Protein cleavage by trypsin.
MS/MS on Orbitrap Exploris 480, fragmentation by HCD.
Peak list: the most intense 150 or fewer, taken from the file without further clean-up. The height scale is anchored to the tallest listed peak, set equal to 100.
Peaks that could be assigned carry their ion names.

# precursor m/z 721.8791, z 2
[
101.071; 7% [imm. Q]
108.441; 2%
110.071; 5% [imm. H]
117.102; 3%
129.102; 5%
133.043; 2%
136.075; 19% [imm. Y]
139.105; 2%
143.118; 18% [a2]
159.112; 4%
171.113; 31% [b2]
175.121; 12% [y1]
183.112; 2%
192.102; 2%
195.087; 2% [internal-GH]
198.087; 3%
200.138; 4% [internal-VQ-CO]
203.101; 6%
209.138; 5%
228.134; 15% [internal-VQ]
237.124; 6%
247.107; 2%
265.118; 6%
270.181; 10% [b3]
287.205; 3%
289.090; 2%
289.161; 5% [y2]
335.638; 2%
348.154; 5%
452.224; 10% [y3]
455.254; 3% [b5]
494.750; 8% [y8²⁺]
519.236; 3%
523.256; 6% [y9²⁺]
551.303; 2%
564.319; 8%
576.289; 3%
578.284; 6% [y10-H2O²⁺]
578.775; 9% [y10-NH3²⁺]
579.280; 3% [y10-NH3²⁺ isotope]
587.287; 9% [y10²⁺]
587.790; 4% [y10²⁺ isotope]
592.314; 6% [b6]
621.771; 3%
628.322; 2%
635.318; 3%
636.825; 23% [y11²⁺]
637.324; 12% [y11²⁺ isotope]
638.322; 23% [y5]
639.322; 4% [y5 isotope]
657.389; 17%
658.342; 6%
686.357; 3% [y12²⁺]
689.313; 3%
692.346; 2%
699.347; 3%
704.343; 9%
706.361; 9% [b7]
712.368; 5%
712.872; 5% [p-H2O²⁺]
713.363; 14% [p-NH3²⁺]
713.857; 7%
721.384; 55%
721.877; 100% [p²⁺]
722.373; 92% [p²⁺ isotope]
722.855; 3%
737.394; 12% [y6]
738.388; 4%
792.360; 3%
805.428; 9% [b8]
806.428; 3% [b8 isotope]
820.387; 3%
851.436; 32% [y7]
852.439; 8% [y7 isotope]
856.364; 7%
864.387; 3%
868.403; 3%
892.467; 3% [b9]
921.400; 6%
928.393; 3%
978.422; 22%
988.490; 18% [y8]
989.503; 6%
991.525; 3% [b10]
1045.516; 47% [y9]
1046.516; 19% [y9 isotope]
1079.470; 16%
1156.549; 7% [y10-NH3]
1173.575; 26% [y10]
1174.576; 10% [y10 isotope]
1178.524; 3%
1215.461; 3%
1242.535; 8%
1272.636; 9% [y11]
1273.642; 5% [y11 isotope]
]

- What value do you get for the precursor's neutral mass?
  The m/z less the proton mass (1.00728), all multiplied by 2, is 1441.744 Da.

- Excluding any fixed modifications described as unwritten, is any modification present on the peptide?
  Modifications to report: none.

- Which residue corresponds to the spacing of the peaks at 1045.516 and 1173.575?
  The peaks are 128.059 apart, matching glutamine (Q) with residue mass 128.059.

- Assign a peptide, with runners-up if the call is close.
  AVVQGHNVSVYNR (confidence 0.99)
Probably mixed in: TTYTGGC[Carbamidomethyl]QC[Carbamidomethyl]GAIR, charge 2, m/z 722.82; its peaks: b2 (203.101), y5 (576.289), y8 (921.400), y9 (978.422), y10 (1079.470), y11 (1242.535)